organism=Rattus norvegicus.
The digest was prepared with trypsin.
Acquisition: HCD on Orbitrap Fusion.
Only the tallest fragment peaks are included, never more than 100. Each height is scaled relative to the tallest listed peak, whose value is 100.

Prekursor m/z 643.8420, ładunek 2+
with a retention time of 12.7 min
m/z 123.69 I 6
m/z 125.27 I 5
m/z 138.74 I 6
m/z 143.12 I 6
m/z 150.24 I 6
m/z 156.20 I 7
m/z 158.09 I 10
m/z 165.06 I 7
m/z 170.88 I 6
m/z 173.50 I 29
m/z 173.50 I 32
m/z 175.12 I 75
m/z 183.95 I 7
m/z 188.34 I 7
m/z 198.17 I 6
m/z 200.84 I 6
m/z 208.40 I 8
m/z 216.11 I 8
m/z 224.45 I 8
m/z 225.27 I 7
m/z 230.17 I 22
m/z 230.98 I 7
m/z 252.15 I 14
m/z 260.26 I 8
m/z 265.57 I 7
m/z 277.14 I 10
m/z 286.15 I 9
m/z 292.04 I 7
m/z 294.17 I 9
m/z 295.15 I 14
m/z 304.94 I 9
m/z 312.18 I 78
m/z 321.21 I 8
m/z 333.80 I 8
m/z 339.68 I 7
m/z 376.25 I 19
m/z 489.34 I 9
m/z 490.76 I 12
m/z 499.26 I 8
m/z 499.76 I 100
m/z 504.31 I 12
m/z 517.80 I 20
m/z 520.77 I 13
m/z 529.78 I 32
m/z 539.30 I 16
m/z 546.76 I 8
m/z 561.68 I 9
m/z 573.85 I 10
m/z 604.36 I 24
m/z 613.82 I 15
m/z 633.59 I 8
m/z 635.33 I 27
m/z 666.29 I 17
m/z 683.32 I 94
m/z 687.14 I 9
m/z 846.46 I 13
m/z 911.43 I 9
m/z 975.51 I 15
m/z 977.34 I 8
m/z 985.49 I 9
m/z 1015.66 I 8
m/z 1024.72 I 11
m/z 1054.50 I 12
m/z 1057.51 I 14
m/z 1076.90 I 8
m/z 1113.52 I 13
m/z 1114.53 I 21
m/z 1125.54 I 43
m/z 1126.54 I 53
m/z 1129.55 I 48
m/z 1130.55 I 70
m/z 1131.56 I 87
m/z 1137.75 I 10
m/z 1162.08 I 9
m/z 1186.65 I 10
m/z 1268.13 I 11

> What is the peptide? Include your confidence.
[+304.2071]-AIDNQEHR
Certainty: confident, 98%

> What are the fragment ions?
175.12  y1+
312.18  y2+
683.32  y5+
911.43  y7+
376.25  b1+
489.34  b2+
604.36  b3+
846.46  b5+
975.51  b6+
158.09  y1-NH3+
294.17  y2-H2O+
295.15  y2-NH3+
666.29  y5-NH3+
635.33  parent-NH3++

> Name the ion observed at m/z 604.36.
m/z 604.36 is due to b3+, that is, the first 3 residues (AID), charge 1+.

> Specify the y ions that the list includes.
y1, y2, y5 and y7.